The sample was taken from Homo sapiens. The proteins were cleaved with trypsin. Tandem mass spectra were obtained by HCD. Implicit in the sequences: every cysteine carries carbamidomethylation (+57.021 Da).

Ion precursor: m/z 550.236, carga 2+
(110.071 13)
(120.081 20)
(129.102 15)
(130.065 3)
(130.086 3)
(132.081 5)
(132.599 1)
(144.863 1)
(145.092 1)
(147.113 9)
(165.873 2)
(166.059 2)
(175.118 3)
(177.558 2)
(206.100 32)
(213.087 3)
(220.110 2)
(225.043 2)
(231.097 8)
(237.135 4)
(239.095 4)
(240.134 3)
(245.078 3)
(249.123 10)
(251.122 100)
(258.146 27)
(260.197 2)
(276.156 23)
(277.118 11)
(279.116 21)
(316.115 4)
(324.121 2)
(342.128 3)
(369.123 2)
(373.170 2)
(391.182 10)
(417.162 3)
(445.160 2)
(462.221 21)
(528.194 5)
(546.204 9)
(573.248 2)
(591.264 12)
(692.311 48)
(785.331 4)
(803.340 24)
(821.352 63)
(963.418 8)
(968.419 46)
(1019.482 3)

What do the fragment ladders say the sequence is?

The precursor, m/z 550.236 with charge state 2+, has neutral mass 1098.457 Da.

y-ion ladder, read starting at the C-terminus, from H2O plus a proton (19.018):
y1 147.113: +128.095 = K
y2 276.156: +129.043 = E
y3 391.182: +115.026 = D
y4 462.221: +71.039 = A
y5 591.264: +129.043 = E
y6 692.311: +101.047 = T
y7 821.352: +129.041 = E
y8 968.419: +147.067 = F
The whole peptide (MH+) lies 131.05 above the last y ion, matching M

The matched peptide reads MFETEADEK and has a calculated mass of 1098.454 Da.

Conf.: very high, 99%
Ion assignments: 251.122: a2, 821.352: y7, 692.311: y6, 968.419: y8, 258.146: y2-H2O, 803.340: y7-H2O, 276.156: y2, 462.221: y4, 279.116: b2, 120.081: imm. F, 129.102: y1-H2O, 591.264: y5, 277.118: int. FE, 249.123: int. FE-CO, 391.182: y3, 147.113: y1, 231.097: int. ET, 316.115: int. EAD, 213.087: int. ET-H2O, 130.086: y1-NH3, 417.162: int. TEAD, 245.078: int. DE, 573.248: y5-H2O, 445.160: int. EADE, 373.170: y3-H2O